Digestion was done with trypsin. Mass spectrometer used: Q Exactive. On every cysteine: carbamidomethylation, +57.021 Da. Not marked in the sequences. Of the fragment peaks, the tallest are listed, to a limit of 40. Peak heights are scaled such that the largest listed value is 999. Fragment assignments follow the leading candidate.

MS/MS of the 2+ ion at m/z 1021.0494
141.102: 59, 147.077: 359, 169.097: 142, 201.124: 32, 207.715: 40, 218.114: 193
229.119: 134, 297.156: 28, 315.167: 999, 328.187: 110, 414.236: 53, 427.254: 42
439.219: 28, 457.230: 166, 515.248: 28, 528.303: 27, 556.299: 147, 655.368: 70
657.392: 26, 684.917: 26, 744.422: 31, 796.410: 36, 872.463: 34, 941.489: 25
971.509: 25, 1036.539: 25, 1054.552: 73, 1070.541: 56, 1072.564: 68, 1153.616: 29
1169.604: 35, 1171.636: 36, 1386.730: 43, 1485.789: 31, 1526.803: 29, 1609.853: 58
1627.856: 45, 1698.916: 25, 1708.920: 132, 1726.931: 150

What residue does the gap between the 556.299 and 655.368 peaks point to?
The distance between the peaks is 99.069, which fits the residue mass of valine (V), 99.068.

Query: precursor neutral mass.
That works out to 2040.084 Da: (m/z − 1.00728) × 2.

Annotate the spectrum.
147.077 is y1 +Q; 218.114 is y2 +A; 315.167 is y3 +P; 414.236 is y4 +V; 744.422 is y7 +KTT; 1386.730 is y13; 1485.789 is y14 +V; 971.509 is y18++; 229.119 is b2 +VE; 328.187 is b3 +V; 457.230 is b4 +E; 556.299 is b5 +V; 655.368 is b6 +V; 941.489 is b9 +GTQ; 1070.541 is b10 +E; 1169.604 is b11 +V; 1526.803 is b14 +QKT; 1627.856 is b15 +T; 1726.931 is b16 +V; 297.156 is y3-H2O; 439.219 is b4-H2O; 1609.853 is b15-H2O; 1708.920 is b16-H2O; 201.124 is a2; 528.303 is a5; 141.102 is PA-CO internal; 169.097 is PA internal; 427.254 is VEVV internal

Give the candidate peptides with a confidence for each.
{"VEVEVVGTQEVQKTTVPAQ": "99%"}

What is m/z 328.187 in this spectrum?
The peak at m/z 328.187 is b3: the first 3 residues (VEV), charge 1+.

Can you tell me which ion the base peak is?
m/z 315.167 corresponds to y3, i.e. the last 3 residues (PAQ), charge 1+.

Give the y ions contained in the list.
y1, y2, y3, y4, y7, y13, y14 and y18.